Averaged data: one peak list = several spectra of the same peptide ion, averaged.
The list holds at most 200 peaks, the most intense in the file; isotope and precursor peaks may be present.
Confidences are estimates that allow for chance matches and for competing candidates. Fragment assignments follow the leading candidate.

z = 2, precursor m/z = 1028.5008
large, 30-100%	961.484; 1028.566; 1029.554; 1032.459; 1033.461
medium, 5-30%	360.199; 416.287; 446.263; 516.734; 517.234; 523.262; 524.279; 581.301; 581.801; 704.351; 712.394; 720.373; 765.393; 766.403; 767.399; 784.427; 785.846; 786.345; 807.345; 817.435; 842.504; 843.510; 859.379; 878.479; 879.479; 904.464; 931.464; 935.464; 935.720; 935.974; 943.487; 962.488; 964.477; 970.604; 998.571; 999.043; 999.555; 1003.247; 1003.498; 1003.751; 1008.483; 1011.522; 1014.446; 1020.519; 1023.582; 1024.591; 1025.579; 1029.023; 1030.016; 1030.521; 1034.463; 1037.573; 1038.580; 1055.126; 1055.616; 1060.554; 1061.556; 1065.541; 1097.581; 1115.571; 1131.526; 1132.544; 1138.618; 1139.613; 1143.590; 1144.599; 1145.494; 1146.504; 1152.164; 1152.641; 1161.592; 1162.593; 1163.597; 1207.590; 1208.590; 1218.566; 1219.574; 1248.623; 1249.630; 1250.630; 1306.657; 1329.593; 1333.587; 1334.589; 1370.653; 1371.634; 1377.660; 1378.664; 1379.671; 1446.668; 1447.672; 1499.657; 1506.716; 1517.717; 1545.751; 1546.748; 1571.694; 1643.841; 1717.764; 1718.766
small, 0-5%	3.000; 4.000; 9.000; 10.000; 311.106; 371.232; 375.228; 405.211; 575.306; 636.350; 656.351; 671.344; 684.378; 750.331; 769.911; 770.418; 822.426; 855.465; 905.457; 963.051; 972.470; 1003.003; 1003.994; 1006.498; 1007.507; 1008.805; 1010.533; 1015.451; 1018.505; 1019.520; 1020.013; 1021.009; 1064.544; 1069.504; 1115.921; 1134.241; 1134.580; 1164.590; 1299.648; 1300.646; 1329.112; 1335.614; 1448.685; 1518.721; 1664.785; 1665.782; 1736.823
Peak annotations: 375.228: y3 | 446.263: y4 | 575.306: y5 | 704.351: y6 | 817.435: y7 | 904.464: y8 | 961.484: y9 | 1060.554: y10 | 1207.590: y11 | 1370.653: y12 | 1517.717: y13 | 1143.590: y11-CH4SO | 1306.657: y12-CH4SO | 1546.748: b14-CH4SO | 905.457: y8+i | 962.488: y9+i | 1061.556: y10+i | 1144.599: y11-CH4SO+i | 1208.590: y11+i | 1371.634: y12+i | 1518.721: y13+i
Match: LPEQAFYM[Oxidation]VGSIEEAVEK - high, 99%
Modifications: oxidation on M8 | Explained intensity: 16% | Bonds covered: 11 of 17 | Protein: ATP synthase subunit beta (atpD, P0ABB4) | Residues: 439-456 | Protein's organism: Escherichia coli

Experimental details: Derived from Escherichia coli. MS2 fragmentation method: HCD.